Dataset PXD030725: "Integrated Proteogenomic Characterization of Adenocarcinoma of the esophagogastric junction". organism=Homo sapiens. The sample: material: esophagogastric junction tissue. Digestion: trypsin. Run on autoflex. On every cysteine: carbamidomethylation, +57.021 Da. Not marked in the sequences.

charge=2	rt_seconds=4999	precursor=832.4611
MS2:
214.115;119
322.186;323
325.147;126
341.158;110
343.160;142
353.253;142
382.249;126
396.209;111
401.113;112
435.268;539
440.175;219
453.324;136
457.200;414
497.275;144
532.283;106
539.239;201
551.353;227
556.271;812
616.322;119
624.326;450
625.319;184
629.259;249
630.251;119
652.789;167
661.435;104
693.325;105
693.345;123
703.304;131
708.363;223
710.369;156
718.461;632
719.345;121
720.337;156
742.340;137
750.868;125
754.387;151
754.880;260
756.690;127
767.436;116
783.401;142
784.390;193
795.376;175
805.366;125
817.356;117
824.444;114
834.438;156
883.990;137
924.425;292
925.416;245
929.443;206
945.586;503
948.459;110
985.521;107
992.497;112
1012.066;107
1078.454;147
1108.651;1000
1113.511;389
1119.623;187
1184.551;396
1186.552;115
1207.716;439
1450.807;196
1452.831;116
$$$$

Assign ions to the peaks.
y2 at 322.186, y3 at 435.268, y5 at 661.435, y6 at 718.461, y8 at 945.586, y9 at 1108.651, y10 at 1207.716, y12 at 1450.807, b2 at 214.115, b3 at 343.160, b4 at 457.200, b5 at 556.271, b6 at 719.345, b3-H2O at 325.147, b4-NH3 at 440.175, b5-NH3 at 539.239, b8-NH3 at 929.443

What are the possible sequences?
NVENVYNLGLIIFR (confidence 99%)

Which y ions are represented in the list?
y2, y3, y5, y6, y8, y9, y10 and y12.

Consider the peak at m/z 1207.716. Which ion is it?
The m/z 1207.716 peak is y10, meaning the last 10 residues (VYNLGLIIFR), charge 1+.